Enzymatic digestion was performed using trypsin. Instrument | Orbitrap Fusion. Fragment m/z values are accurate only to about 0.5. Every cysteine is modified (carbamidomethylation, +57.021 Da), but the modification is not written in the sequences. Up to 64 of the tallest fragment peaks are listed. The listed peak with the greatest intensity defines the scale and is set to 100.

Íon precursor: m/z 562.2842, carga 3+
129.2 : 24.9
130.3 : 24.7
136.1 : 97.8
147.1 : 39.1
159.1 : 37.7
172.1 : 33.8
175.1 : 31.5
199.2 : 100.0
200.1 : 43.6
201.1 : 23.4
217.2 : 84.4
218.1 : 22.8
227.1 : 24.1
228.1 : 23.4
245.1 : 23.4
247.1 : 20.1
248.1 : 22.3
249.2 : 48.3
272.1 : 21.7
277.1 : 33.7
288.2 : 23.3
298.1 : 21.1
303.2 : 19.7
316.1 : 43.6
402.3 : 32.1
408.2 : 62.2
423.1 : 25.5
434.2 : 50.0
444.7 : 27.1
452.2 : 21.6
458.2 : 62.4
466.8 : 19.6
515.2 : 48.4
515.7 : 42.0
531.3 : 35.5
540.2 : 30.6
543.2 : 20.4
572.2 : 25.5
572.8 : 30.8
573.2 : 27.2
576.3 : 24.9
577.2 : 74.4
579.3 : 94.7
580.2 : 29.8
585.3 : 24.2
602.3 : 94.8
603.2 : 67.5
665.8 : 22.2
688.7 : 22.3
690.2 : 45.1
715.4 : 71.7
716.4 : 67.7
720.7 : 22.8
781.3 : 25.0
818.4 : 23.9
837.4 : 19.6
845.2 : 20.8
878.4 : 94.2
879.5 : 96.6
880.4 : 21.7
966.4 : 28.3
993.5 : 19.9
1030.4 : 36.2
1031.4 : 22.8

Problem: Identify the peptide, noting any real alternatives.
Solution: LLEWIGQHEPTM[Oxidation]SK
How sure: 0.99

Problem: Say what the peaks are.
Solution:
  147.1 y1
  579.3 y5
  845.2 y7
  423.1 y7^2
  1030.4 y9
  515.7 y9^2
  572.8 y10^2
  665.8 y11^2
  227.1 b2
  602.3 b10^2
  129.2 y1-H2O
  199.2 a2
  159.1 imm. W
  580.2 y5 iso1
  1031.4 y9 iso1

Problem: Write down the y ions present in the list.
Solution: y1, y5, y7, y9, y10 and y11.